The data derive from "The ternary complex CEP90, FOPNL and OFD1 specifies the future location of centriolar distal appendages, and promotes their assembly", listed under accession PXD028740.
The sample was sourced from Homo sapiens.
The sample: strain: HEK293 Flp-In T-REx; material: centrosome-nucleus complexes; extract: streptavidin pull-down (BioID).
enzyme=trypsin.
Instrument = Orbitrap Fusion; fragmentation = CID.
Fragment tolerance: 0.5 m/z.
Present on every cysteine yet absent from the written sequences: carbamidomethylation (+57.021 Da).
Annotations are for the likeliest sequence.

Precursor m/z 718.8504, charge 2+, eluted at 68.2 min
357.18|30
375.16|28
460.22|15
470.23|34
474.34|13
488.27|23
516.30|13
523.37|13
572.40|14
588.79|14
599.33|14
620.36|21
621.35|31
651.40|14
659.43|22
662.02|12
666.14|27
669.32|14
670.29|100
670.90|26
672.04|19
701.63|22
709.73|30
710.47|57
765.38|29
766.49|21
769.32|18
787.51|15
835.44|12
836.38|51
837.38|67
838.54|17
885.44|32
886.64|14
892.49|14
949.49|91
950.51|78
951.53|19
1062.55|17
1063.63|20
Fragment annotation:
765.38: y7
836.38: y8
949.49: y9
1062.55: y10
375.16: b4
488.27: b5
787.51: b8
470.23: b5-18
769.32: b8-18
460.22: a5
357.18: b4-18 or y4-17
709.73: precursor-18^2+
Putative peptide: GTDTILADEM[Oxidation]GLGK
P(correct): 90%
Mods: oxidation on M10; Monoisotopic mass: 1435.6865 Da; Precursor error: -0.1 ppm; Backbone bonds with an ion: 5 of 13; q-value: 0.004; Precursor neutral mass: 1435.686 Da; Peptide ends: one end was not made by the enzyme